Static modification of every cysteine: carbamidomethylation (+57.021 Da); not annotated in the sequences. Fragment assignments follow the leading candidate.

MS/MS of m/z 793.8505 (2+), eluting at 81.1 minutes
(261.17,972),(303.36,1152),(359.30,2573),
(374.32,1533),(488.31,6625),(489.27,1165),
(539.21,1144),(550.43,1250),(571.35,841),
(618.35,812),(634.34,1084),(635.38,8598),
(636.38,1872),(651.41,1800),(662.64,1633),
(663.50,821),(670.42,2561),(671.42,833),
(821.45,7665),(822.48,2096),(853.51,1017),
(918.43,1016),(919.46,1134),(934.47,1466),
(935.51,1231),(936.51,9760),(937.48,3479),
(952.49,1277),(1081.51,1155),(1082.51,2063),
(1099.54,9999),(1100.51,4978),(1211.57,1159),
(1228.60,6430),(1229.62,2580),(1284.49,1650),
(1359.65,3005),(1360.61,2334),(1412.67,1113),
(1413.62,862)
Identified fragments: 303.36 is y2; 374.32 is y3; 635.38 is y5; 821.45 is y7; 936.51 is y8; 1099.54 is y9; 550.43 is y9(2+); 1228.60 is y10; 1359.65 is y11; 359.30 is b3; 651.41 is b5; 853.51 is b7; 952.49 is b8; 1284.49 is b11; 1412.67 is b12; 618.35 is y5-NH3; 918.43 is y8-H2O; 919.46 is y8-NH3; 1211.57 is y10-NH3; 634.34 is b5-NH3; 934.47 is b8-H2O; 488.31 is y4 or b4; 1081.51 is b9-H2O or y9-H2O; 1082.51 is b9-NH3 or y9-NH3; 636.38 is y5 M+1; 822.48 is y7 M+1; 937.48 is y8 M+1; 1100.51 is y9 M+1; 1229.62 is y10 M+1; 1360.61 is y11 M+1; 1413.62 is b12 M+1
Potential peptides:
- NLMEYDSVM[Oxidation]NAQR: 85%
- NLMEYDSVMNSQR: 15%
The evidence is split between these peptides.
Modifications: oxidation on M9 | Molecular formula: C64H103N19O24S2 | Theoretical neutral mass: 1585.6865 Da | Bonds covered: 10 of 12 | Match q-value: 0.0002 | Taxon: Bdellovibrio bacteriovorus | Measured neutral mass: 1585.686 Da | Order not shown by the fragments: N1-L2, M9-N10

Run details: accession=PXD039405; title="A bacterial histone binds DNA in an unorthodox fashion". Whole cell extracts or sucrose-gradient fractions digested with LysC/trypsin (iST PreOmics kit); nano-LC C18 with DMSO/formic acid gradients; data-dependent positive mode on Q Exactive (HCD) or LTQ Orbitrap Velos (CID); MaxQuant label-free quantification. Sample details: organism: Bdellovibrio bacteriovorus; material: cells; extract: sucrose gradient top fraction (soluble cytosolic proteins); method: LTQ Orbitrap Velos, CID, 120 min stepped gradient. Protease: trypsin. Fragmentation was carried out by CID. Expect fragment mass errors of up to 0.5 m/z.